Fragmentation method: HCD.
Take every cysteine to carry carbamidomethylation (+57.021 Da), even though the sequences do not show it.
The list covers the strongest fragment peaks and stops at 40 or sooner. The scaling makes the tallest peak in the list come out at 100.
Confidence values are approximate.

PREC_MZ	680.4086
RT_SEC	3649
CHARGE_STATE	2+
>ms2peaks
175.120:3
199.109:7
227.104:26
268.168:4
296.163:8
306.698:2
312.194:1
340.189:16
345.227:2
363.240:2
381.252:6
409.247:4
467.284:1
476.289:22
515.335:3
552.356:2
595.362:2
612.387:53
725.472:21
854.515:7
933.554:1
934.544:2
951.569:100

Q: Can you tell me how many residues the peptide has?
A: 13 amino acid residues.

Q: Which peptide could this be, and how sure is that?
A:
1. [Gln->pyro-Glu]-QALLPELPGLGLR, secure, 99%

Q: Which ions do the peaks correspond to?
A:
ion	m/z
y9	951.569
y6	612.387
internal PE	227.104
y9^2	476.289
y7	725.472
internal LPE	340.189
b3	296.163
y8	854.515
internal PE-28	199.109
a4	381.252
a3	268.168
b4	409.247
y1	175.120
y5	515.335
y3	345.227
y7^2	363.240
y6-17	595.362
y6^2	306.698
y9-17	934.544
y9-18^2	467.284
y9-18	933.554

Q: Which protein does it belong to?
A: Agouti-related protein (AGRP, O00253), residues 36 to 48.